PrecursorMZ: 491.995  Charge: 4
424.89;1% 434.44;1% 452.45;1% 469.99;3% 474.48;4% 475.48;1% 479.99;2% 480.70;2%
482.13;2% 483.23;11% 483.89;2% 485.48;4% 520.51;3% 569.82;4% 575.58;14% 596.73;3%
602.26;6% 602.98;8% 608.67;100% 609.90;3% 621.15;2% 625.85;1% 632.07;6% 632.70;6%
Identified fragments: y9²⁺ at 469.99, y10²⁺ at 520.51, y15³⁺ at 575.58, y16³⁺ at 608.67
Peptide: AAVDKYDYTAKFASTGEK 0.99
Molecular formula: C88H133N21O30
Monoisotopic mass: 1963.9527 Da
Intensity explained: 64%
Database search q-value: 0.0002
From protein: Allergen Asp f 4 (BN1708_016744, A0A0G4MZS5)
Species: Verticillium longisporum
Order taken from the database: D4-Y8, A10-K18

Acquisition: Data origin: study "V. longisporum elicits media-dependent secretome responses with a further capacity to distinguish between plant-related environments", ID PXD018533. Sample source (organism): Verticillium longisporum. Supernatant proteins precipitated with TCA/acetone, separated by 12% SDS-PAGE, lanes cut into ten slices, in-gel trypsin digestion; C18 PepMap nano-LC with LTQ Velos Pro MS/MS; Proteome Discoverer Sequest/Mascot search, spectral counting. Proteolysis was carried out with trypsin. Acquired on LTQ Orbitrap Velos with CID. Expect fragment mass errors of up to 0.5 m/z.